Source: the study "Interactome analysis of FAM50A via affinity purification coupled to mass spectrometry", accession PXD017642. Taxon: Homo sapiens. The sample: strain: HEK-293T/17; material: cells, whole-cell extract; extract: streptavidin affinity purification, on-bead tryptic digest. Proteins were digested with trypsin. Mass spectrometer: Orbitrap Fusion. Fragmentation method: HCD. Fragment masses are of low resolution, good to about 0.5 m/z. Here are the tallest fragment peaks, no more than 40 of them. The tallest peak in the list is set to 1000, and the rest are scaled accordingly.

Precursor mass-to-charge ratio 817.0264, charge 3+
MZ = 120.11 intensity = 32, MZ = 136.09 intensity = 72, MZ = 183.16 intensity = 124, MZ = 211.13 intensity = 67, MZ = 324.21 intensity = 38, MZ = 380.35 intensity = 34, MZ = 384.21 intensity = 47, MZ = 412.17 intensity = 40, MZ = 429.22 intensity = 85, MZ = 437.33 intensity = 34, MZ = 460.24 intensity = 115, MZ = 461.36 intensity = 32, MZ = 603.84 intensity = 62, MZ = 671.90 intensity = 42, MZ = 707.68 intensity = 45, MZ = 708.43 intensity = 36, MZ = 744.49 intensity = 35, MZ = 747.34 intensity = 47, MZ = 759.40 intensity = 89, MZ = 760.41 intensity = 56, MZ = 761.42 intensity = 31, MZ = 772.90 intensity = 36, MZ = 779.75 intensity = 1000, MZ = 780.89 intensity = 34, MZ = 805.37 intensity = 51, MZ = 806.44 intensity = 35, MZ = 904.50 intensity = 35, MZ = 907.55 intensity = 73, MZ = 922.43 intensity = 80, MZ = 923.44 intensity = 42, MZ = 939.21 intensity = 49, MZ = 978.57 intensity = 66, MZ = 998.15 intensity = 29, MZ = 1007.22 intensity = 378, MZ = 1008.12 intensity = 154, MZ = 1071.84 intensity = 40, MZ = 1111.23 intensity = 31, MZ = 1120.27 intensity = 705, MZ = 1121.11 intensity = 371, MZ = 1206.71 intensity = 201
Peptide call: LPPEPGLSDSYSFDYPSDMGPR + a sodium ion in place of a proton (+21.982 Da) (site open)
Confidence: low
Measured neutral mass: 2448.057 Da
Matched peaks: 120.11: Imm-F, 136.09: Imm-Y, 183.16: a_2+, 211.13: b_2+, 380.35: y_7++, 437.33: b_4+, 460.24: y_4+, 461.36: y_4+ isotope, 759.40: y_7+, 760.41: y_7+ isotope, 904.50: y_8-H2O+, 922.43: y_8+, 923.44: y_8+ isotope, 1007.22: y_18++, 1120.27: y_20++